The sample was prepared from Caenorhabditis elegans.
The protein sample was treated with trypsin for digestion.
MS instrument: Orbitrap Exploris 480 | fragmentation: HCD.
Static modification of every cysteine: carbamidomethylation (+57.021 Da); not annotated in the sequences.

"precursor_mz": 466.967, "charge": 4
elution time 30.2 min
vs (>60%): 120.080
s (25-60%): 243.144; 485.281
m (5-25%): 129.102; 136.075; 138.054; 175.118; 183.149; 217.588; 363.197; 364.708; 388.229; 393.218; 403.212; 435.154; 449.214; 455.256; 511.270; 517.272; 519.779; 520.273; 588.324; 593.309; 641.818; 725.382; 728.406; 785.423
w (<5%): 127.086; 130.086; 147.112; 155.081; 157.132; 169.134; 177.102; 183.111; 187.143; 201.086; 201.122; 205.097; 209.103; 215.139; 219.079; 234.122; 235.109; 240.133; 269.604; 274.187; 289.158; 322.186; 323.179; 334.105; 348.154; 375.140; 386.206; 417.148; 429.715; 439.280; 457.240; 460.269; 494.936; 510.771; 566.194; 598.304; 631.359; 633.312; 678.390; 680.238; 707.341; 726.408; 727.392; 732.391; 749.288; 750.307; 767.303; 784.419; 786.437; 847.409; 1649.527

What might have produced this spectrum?
AM[+15.9949]DTMNFEALHGKPMR
Probability correct: 0.99
Competing matches: n/a

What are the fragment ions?
imm(F) at 120.080, b2-CH4SO at 155.081, y1 at 175.118, internal-EA at 201.086, b2 at 219.079, internal-ALH at 322.186, internal-HGK at 323.179, b3 at 334.105, internal-FEA at 348.154, y6 2+ at 363.197, y3 at 403.212, b4-H2O at 417.148, b4 at 435.154, y8 2+ at 455.256, y9-H2O 2+ at 510.771, y9-NH3 2+ at 511.270, y9 2+ at 519.779, b5 at 566.194, y5 at 588.324, y10 2+ at 593.309, y11-NH3 2+ at 641.818, b6 at 680.238, y12-NH3 2+ at 707.341, y6 at 725.382